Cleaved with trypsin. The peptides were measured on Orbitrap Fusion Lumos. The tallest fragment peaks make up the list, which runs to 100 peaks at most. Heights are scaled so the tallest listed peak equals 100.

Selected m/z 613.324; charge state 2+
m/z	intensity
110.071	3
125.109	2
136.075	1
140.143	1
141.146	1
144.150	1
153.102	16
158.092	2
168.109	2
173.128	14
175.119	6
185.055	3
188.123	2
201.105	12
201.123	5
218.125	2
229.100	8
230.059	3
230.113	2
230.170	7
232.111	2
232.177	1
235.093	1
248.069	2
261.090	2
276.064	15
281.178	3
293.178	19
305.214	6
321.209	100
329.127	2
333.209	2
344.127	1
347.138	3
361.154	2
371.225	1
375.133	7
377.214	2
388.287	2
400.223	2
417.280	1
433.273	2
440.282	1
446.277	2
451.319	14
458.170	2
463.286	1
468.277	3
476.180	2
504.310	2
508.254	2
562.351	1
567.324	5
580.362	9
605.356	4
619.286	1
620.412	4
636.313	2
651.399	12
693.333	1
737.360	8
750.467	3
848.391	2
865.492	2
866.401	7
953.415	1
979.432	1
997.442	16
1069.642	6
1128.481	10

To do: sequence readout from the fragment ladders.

Precursor at m/z 613.324 and 2+, hence neutral mass 1224.633 Da.

The y ladder begins at 19.018 (water plus a proton) and is read from the C-terminus:
y1 451.319: +432.301 = K(+304.21)
y2 580.362: +129.043 = E
y3 651.399: +71.037 = A
y4 750.467: +99.068 = V
y5 865.492: +115.025 = D
Gap from the last y ion to MH+: 360.15 = a stretch of undetermined residues

The b series is read from the N-terminus and starts from a proton (1.007):
b2 201.123: +200.116 = a gap that fits L/I + S, or T + V (order open)
b3 361.154: +160.031 = C(+57.02)
b4 476.180: +115.026 = D

These singly charged ions give only part of the sequence: [200.116 Da]C(+57.02)DVAEK(+304.21).

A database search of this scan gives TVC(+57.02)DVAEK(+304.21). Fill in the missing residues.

200.116 Da is TV, whose residues add up to 200.116.
The whole peptide comes to 1224.634 Da, against 1224.633 measured.

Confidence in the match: 0.99
Annotated peaks: 451.319 = y1 | 580.362 = y2 | 651.399 = y3 | 750.467 = y4 | 865.492 = y5 | 201.123 = b2 | 361.154 = b3 | 476.180 = b4 | 562.351 = y2-18 | 458.170 = b4-18 | 173.128 = a2 | 305.214 = cleaved tag